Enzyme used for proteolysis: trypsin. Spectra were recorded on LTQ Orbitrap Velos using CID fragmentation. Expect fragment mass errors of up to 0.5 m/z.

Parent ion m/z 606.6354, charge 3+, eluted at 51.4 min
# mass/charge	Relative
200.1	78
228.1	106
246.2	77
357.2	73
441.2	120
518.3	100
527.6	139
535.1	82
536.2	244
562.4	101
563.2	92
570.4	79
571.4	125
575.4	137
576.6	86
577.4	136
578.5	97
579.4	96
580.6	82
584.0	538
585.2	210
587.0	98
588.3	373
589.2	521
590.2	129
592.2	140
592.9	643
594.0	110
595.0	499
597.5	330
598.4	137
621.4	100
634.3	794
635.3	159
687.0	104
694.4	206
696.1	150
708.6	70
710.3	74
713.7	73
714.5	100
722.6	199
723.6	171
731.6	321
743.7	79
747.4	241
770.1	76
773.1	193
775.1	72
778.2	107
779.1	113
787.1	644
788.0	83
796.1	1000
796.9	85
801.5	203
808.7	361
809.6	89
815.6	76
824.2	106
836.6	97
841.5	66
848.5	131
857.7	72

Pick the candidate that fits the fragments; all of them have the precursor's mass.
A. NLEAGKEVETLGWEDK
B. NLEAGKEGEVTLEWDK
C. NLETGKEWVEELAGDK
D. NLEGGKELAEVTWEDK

Option A.

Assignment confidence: near certain, 99%
Interpreted peaks:
200.1: a2
228.1: b2
357.2: b3
536.2: b10++
577.4: y4
584.0: b11-H2O++
592.9: b11++
621.4: b12++
634.3: y5
635.3: y5 13C
696.1: y12++
714.5: b13++
731.6: y13++
747.4: y6
770.1: b14-H2O++
779.1: b14++
796.1: y14++
836.6: b15++
841.5: b8
848.5: y7